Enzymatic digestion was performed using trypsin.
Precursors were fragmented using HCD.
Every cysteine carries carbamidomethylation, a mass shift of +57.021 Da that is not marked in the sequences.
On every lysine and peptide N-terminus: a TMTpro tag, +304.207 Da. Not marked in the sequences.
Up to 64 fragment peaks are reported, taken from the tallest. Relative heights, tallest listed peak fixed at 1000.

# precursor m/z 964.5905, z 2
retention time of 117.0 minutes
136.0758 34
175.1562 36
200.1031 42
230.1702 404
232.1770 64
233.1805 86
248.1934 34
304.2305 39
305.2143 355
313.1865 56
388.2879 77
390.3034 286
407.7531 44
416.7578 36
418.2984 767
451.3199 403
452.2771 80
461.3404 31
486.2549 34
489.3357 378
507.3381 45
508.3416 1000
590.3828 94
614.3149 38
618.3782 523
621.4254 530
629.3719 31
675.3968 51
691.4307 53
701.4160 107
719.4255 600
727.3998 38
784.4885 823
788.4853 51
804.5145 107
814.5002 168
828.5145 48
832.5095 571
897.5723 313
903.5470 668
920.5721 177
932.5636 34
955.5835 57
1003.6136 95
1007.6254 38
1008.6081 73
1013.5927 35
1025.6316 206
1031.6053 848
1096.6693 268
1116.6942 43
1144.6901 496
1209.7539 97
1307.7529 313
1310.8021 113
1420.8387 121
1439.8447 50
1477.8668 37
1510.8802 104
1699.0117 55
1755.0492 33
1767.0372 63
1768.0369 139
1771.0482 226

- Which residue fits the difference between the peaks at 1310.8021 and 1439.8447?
  It works out to 129.0426, which fits glutamate (E) (residue mass 129.0426).

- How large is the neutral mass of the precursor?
  In daltons, 1927.166, from (m/z − 1.00728) × 2.

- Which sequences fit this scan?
  1) LAETLAQIYLGK - high

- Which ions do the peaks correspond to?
  136.0758 Y immonium | 200.1031 internal-AQ | 305.2143 cleaved tag | 313.1865 internal-LAQ | 390.3034 a1 | 418.2984 b1 | 451.3199 y1 | 461.3404 a2 | 489.3357 b2 | 508.3416 y2 | 590.3828 a3 | 618.3782 b3 | 621.4254 y3 | 691.4307 a4 | 701.4160 b4-H2O | 719.4255 b4 | 784.4885 y4 | 804.5145 a5 | 814.5002 b5-H2O | 832.5095 b5 | 897.5723 y5 | 903.5470 b6 | 955.5835 prec-H2O++ | 1003.6136 a7 | 1008.6081 y6-NH3 | 1013.5927 b7-H2O | 1025.6316 y6 | 1031.6053 b7 | 1096.6693 y7 | 1116.6942 a8 | 1144.6901 b8 | 1209.7539 y8 | 1307.7529 b9 | 1310.8021 y9 | 1420.8387 b10 | 1439.8447 y10 | 1477.8668 b11 | 1510.8802 y11

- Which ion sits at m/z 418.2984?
  For m/z 418.2984, the assignment is b1: the first residue (L), charge 1+.

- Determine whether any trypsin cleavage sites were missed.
  Missed cleavages: none.

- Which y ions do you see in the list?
  y1, y2, y3, y4, y5, y6, y7, y8, y9, y10 and y11.

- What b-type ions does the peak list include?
  b1, b2, b3, b4, b5, b6, b7, b8, b9, b10 and b11.